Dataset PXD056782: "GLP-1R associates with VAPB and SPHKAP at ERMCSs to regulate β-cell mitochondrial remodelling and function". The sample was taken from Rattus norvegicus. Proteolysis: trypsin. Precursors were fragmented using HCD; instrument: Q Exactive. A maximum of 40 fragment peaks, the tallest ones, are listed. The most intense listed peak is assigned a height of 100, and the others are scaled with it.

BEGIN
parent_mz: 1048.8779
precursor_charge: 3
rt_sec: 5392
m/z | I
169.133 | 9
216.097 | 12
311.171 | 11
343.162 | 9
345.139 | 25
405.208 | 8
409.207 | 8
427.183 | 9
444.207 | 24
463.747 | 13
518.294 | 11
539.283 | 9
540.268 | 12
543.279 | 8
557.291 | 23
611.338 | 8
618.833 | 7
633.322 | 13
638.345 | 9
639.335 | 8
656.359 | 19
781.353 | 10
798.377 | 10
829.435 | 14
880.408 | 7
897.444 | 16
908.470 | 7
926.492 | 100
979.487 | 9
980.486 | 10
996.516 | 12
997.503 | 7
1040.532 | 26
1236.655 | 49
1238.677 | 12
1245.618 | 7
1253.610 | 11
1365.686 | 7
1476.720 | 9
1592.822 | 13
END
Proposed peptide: TNEVLVPTNGTVNNVVQEPVNPPVDISGNK (fairly confident)
PTMs: none; Precursor error: +0.6 ppm; Cleavages seen: 14 of 29; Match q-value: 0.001; Species: Rattus norvegicus; Order not shown by the fragments: T1-N2, P7-V15, V16-Q17, P19-V20, P23-V24, S27-K30
Annotated peaks: 216.097 (b2), 311.171 (internal PVN), 343.162 (internal NEV), 345.139 (b3), 405.208 (y4), 409.207 (internal PPVD), 427.183 (b4-NH3), 444.207 (b4), 463.747 (y9++), 518.294 (y5), 539.283 (b5-H2O), 540.268 (b5-NH3), 557.291 (b5), 618.833 (y12++), 633.322 (y6), 638.345 (b6-H2O), 639.335 (b6-NH3), 656.359 (b6), 829.435 (y8), 926.492 (y9), 1040.532 (y10), 1236.655 (y12), 1365.686 (y13), 1476.720 (y14-NH3), 1592.822 (y15)